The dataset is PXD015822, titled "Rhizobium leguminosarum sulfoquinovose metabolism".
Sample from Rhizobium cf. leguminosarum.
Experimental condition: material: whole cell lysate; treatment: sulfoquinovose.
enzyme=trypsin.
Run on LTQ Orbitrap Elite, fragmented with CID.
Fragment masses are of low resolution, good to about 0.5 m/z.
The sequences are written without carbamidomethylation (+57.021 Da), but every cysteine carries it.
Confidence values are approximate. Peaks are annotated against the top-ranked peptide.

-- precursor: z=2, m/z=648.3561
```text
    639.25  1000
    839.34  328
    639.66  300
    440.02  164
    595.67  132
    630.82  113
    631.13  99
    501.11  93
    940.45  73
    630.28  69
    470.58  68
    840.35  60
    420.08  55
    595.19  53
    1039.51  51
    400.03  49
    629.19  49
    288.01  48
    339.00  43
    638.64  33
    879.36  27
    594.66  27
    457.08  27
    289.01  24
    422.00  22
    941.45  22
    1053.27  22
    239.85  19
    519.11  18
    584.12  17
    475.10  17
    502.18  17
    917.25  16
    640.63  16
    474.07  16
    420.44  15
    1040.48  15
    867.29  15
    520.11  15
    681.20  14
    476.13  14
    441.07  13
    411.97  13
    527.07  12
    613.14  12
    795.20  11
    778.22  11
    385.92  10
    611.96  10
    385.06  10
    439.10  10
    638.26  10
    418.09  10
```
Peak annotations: 639.25 p-H2O++ | 839.34 y7+ | 440.02 b4-NH3+ | 501.11 y4+ | 940.45 y8+ | 470.58 y8++ | 840.35 y7+ isotope | 420.08 y7++ | 1039.51 y9+ | 400.03 y3+ | 629.19 y5+ | 339.00 b3-NH3+ | 879.36 b8-NH3+ | 457.08 b4+ | 941.45 y8+ isotope | 502.18 y4+ isotope | 1040.48 y9+ isotope | 441.07 b4-NH3+ isotope
Candidate: QQVTPLQTPQR
P(correct): 99%
Close rivals: -
Modified residues: none | Monoisotopic mass: 1294.6993 Da | Share of listed intensity explained: 63% | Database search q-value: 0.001 | Precursor neutral mass: 1294.698 Da